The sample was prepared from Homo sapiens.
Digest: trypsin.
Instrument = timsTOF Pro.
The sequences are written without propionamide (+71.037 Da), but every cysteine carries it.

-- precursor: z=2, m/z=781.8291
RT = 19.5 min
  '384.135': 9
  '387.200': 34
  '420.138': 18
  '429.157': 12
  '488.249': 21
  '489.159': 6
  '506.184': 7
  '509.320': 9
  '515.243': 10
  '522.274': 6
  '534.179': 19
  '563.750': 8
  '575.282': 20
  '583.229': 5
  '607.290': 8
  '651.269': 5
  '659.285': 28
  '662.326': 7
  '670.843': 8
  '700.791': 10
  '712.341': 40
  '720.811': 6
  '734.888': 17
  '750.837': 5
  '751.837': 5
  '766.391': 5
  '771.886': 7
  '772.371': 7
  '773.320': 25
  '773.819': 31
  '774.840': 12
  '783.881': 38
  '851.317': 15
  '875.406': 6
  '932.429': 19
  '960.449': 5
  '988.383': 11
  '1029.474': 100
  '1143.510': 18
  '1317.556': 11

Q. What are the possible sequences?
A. CACNPGYHSTPDR
How sure: 99%
Alternatives: none close

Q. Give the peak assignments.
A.
387.200 y(3)
420.138 b(3)
488.249 y(4)
506.184 a(4)
515.243 y(9)++
534.179 b(4)
563.750 y(10)-NH3++
575.282 y(5)
659.285 y(11)++
712.341 y(6)
773.320 p-NH3++
773.819 p-NH3++ 13C
851.317 b(7)
875.406 y(7)
932.429 y(8)
988.383 b(8)
1029.474 y(9)
1143.510 y(10)
1317.556 y(11)